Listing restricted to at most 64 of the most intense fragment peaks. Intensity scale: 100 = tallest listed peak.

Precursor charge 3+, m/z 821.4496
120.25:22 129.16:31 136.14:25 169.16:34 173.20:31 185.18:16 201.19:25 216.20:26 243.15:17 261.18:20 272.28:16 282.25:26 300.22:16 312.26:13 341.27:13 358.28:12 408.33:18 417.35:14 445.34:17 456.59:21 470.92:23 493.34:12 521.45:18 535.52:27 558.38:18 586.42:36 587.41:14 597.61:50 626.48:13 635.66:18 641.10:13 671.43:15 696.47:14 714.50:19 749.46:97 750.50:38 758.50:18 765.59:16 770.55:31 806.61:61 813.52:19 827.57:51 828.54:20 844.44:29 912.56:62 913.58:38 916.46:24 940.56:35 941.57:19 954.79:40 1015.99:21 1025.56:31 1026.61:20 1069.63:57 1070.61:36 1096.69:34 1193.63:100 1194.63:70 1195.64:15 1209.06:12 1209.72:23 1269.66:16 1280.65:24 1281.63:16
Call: TNVKDLVGLELSPALYPMLFNK
Confidence: 0.99
Alternatives: n/a
Calculated monoisotopic mass: 2461.3291 Da
Backbone bonds with an ion: 16 of 21
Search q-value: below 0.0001
Protein's organism: Homo sapiens
Annotated peaks:
  120.25 imm F
  129.16 y1-H2O
  136.14 imm Y
  216.20 b2
  243.15 y2-H2O
  261.18 y2
  408.33 y3
  470.92 b9++
  521.45 y4
  535.52 b10++
  558.38 b5
  597.61 y10++
  626.48 b12-H2O++
  635.66 b12++
  641.10 y11++
  671.43 b6
  749.46 y6
  750.50 y6 isotope
  770.55 b7
  827.57 b8
  828.54 b8 isotope
  912.56 y7
  913.58 y7 isotope
  940.56 b9
  941.57 b9 isotope
  1025.56 y8
  1026.61 y8 isotope
  1069.63 b10
  1070.61 b10 isotope
  1096.69 y9
  1193.63 y10
  1194.63 y10 isotope
  1269.66 b12
  1280.65 y11
  1281.63 y11 isotope

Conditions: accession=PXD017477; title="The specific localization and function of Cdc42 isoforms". Organism of origin: Homo sapiens. For digestion, trypsin was used. The fragmentation method was HCD, and the measurements were made on Orbitrap Fusion. Fragments were measured at unit resolution, so match them within 0.5 m/z.